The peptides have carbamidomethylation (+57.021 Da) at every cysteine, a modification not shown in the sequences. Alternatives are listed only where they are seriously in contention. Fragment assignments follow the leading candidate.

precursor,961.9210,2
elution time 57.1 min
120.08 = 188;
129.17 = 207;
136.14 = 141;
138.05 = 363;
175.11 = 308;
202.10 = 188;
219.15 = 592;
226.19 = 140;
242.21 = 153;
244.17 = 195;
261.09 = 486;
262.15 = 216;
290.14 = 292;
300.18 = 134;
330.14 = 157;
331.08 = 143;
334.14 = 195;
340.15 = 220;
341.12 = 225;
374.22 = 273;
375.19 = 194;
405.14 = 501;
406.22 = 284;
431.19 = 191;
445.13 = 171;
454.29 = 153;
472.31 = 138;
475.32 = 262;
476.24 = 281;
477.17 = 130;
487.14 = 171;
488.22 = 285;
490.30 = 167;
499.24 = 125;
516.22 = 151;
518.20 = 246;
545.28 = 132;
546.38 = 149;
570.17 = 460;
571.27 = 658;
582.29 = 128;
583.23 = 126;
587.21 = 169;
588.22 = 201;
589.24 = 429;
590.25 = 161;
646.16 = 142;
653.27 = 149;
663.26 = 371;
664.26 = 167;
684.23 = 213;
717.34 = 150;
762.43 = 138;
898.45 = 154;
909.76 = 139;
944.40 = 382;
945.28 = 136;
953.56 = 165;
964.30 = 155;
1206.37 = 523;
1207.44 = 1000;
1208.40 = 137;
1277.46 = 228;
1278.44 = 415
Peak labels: y1 175.11, y3 406.22, y6 663.26, y7 762.43, y10 1206.37, y11 1277.46, b2 219.15, b3 290.14, b4 405.14, b5 518.20, b7 717.34, y5-18 588.22, y5-17 589.24, a5 490.30, b6 or y6-17 646.16, y5-17+i 590.25, y6+i 664.26
Sequence: AM(ox)ADLQAPEW(diox)VGAECAR
Certainty: 85%
Modified residues: oxidation on M2 and dioxidation on W10; Monoisotopic mass: 1921.8298 Da; Error: -1.2 ppm; Matched intensity: 31%; Bonds covered: 10 of 16; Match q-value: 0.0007; Precursor neutral mass: 1921.827 Da; Order not fixed by the main ion series: A1-M2, P8-W10, G12-E14, C15-A16

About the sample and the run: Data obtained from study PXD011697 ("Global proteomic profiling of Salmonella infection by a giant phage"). The sample comes from Salmonella phage SPN3US. Sample conditions: material: cells; medium: M9CA medium with glucose. Proteins were digested with trypsin. Which instrument? Orbitrap Fusion Lumos. Fragment m/z values are accurate only to about 0.5.